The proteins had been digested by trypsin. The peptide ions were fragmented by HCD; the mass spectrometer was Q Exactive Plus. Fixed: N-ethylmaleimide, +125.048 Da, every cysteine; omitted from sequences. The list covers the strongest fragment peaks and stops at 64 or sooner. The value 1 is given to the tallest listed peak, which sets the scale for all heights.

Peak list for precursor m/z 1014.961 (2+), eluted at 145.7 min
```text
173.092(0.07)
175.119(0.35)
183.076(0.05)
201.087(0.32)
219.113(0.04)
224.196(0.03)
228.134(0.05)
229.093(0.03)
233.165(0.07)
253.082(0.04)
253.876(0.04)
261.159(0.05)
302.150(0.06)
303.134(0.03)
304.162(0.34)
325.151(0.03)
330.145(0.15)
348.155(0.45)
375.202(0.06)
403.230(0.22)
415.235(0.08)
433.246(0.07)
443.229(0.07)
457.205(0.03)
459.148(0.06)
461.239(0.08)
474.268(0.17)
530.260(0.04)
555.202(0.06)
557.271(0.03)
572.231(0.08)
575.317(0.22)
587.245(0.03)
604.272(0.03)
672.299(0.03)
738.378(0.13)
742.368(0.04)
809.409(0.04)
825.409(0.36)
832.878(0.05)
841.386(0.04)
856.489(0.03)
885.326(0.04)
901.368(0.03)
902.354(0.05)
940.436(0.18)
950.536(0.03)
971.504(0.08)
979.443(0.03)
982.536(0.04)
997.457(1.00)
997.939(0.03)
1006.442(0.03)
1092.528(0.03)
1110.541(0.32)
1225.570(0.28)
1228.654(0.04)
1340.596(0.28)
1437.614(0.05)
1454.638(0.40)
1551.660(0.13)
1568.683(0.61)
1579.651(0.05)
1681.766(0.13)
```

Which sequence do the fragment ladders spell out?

With a charge of 2+, the precursor at m/z 1014.961 amounts to 2027.907 Da as a neutral molecule.

y ions, from the C-terminus, starting at water plus a proton (19.018):
y1 175.119: +156.101 = R
y2 304.162: +129.043 = E
y3 403.230: +99.068 = V
y4 474.268: +71.038 = A
y5 575.317: +101.049 = T
y6 738.378: +163.061 = Y
y7 825.409: +87.031 = S
y8 940.436: +115.027 = D
y9 997.457: +57.021 = G
y10 1110.541: +113.084 = L/I
y11 1225.570: +115.029 = D
y12 1340.596: +115.026 = D
y13 1454.638: +114.042 = N
y14 1568.683: +114.045 = N
y15 1681.766: +113.083 = L/I
MH+ minus the last y ion: 347.15 = a gap of unknown composition

b series, N-terminal residue first, counted from a proton (1.007):
b2 201.087: +200.080 = possibly A + E
b3 348.155: +147.068 = F
b4 461.239: +113.084 = L/I

So far the sequence reads [gap 200.080]FLNNDDLGDSYTAVER, with masses in place of the unread parts. L stands for leucine or isoleucine, which have the same mass.

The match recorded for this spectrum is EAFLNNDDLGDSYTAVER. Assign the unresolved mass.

EA accounts for the 200.080 gap (calc. 200.080).
Total: 2027.907 Da calculated, 2027.907 Da from the precursor.

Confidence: 0.99
What each peak is: 997.457: y9; 1568.683: y14; 348.155: b3; 1454.638: y13; 825.409: y7; 175.119: y1; 304.162: y2; 201.087: b2; 1110.541: y10; 1340.596: y12; 1225.570: y11; 403.230: y3; 575.317: y5; 940.436: y8; 474.268: y4; 330.145: b3-H2O; 1681.766: y15; 1551.660: y14-NH3; 738.378: y6; 461.239: b4; 443.229: b4-H2O; 173.092: a2; 233.165: int. FL-CO; 433.246: a4; 375.202: int. FLN; 459.148: int. NNDD; 228.134: int. LN; 183.076: b2-H2O; 1437.614: y13-NH3; 261.159: int. FL; 902.354: b8-NH3; 832.878: y15-NH3++; 841.386: y15++; 219.113: int. AF; 672.299: b6-NH3; 1006.442: precursor-NH3++; 901.368: b8-H2O; 229.093: int. NN; 979.443: y9-H2O; 557.271: b5-H2O; 1092.528: y10-H2O; 457.205: int. LNND